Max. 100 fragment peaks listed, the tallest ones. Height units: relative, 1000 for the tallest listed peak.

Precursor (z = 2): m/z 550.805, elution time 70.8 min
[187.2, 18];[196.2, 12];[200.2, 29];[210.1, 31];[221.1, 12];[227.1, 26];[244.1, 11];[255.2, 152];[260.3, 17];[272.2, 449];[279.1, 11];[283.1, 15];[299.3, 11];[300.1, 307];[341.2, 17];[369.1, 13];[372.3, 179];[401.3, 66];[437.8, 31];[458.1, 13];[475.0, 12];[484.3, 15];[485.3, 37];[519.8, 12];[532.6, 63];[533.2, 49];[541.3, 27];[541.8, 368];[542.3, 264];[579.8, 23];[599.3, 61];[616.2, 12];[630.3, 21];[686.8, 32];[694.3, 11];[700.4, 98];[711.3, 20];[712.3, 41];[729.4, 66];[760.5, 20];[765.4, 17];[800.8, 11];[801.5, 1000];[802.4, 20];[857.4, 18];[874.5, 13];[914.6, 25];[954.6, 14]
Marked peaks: y4 372.3, y5 485.3, y7 700.4, y8 801.5, y9 914.6, b2 300.1, b3 401.3, b6 729.4, y2-H2O 200.2, b6-NH3 712.3, a2 272.2, parent-H2O++ 541.8, y8 iso1 802.4
Best hit: WITTNLPGAK
Confidence: firm
PTMs: none
Monoisotopic mass: 1099.6026 Da
Explained intensity: 71%
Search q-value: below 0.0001
From protein: methionine synthase (AB1Y20_000608, A0AB34K906)
Taxon: Prymnesium parvum
Precursor neutral mass: 1099.595 Da

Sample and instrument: Taxonomy: Prymnesium parvum. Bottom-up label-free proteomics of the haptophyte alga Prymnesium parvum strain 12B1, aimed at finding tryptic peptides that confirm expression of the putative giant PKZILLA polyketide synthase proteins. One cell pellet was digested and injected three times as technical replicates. Proteins were cut into peptides with trypsin. The instrument in this experiment was Orbitrap Fusion; ions were fragmented by CID. Fragments were measured at unit resolution, so match them within 0.5 m/z.